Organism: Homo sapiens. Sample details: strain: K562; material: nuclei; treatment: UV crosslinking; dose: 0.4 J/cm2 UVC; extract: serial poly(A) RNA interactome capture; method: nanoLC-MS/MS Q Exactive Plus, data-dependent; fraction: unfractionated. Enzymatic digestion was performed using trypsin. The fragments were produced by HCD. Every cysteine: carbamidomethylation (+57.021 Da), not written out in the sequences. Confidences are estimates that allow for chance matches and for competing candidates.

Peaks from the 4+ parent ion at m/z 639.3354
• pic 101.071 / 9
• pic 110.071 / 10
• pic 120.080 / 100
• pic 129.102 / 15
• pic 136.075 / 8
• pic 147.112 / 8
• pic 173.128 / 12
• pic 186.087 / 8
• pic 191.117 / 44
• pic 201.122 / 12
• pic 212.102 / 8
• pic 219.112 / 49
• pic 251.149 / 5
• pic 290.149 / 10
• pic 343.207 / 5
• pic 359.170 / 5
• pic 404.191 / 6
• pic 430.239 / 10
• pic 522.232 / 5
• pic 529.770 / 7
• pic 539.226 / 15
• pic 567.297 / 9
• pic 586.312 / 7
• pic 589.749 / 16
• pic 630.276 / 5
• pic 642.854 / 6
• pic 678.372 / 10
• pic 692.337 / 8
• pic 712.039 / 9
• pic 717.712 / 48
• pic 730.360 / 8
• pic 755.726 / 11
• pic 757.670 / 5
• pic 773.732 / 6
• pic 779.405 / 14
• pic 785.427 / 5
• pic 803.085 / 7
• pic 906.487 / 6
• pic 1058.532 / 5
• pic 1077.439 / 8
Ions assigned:
| m/z | ion |
|---|---|
| 120.080 | imm(F) |
| 219.112 | b2 |
| 717.712 | y19^3 |
| 191.117 | a2 |
| 779.405 | y21^3 |
| 201.122 | internal-LS |
| 173.128 | internal-LS-CO |
| 755.726 | y20^3 |
| 290.149 | b3 |
| 430.239 | y4 |
| 110.071 | imm(H) |
| 678.372 | y12^2 |
| 567.297 | y5 |
| 101.071 | imm(Q) |
| 730.360 | y6 |
| 136.075 | imm(Y) |
| 212.102 | internal-NP |
| 186.087 | internal-AN |
| 803.085 | y22^3 |
| 586.312 | y10^2 |
| 529.770 | y9^2 |
| 642.854 | y11^2 |
| 404.191 | b4 |
| 906.487 | y16^2 |
| 1058.532 | y9 |
| 343.207 | y3 |
Leading candidate: FAANPNQNKN[Deamidated]VALLSQLYHSPAR (confidence 0.55); FAANPNQN[Deamidated]KNVALLSQLYHSPAR (confidence 0.20); FAANPNQNKNVALLSQLYHSPAR picked at isotope +1 (confidence 0.15)
Source protein: ELAV-like protein 1 (ELAVL1, Q15717); Protein's organism: Homo sapiens